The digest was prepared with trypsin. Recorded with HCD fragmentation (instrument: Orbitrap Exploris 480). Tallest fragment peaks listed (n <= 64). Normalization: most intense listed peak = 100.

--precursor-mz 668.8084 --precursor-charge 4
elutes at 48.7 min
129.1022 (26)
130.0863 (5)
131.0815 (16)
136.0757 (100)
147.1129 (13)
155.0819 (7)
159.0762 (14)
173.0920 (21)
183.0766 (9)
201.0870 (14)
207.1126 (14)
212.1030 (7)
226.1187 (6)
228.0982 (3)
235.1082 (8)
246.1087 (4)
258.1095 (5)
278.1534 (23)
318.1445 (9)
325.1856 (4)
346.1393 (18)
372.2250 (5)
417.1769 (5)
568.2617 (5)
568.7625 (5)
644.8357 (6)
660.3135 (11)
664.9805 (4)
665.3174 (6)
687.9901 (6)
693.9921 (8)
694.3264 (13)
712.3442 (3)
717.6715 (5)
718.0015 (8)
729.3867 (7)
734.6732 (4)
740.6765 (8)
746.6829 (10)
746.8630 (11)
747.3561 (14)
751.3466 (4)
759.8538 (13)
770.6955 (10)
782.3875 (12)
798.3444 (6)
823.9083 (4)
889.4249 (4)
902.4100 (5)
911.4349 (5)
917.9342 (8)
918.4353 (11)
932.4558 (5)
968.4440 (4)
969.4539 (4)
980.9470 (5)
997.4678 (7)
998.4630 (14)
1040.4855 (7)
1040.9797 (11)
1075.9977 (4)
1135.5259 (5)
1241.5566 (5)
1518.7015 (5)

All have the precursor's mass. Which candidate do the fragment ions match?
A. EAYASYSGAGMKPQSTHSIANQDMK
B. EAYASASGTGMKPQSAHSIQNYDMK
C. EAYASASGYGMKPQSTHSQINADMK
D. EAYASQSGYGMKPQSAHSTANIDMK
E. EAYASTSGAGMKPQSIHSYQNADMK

Best fit: B
Matched fragment ions of the b and y series: 8 for A, 19 for B, 10 for C, 7 for D and 12 for E.

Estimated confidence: high
Interpreted peaks:
y1 147.1129
y2 278.1534
y6 798.3444
y7 911.4349
y8 998.4630
y9 1135.5259
y9^2 568.2617
y13 1518.7015
y13^2 759.8538
y14^2 823.9083
y15^2 889.4249
y16^2 917.9342
y18^3 664.9805
y19^2 1040.4855
y19^3 693.9921
y20^2 1075.9977
y20^3 717.6715
y21^3 746.6829
b2 201.0870
y1-H2O 129.1022
y1-NH3 130.0863
y13-NH3^2 751.3466
b2-H2O 183.0766
b3-H2O 346.1393
b4-H2O 417.1769
a2 173.0920
int(AS-CO) 131.0815
int(AS) 159.0762
int(AY-CO) 207.1126
int(PQ) 226.1187
int(SAS-H2O) 228.0982
int(AY) 235.1082
int(SAS) 246.1087
imm Y 136.0757
y9^2+i 568.7625
y18^3+i 665.3174
y19^3+i 694.3264
y20^3+i 718.0015
y16^2+i 918.4353
y19^2+i 1040.9797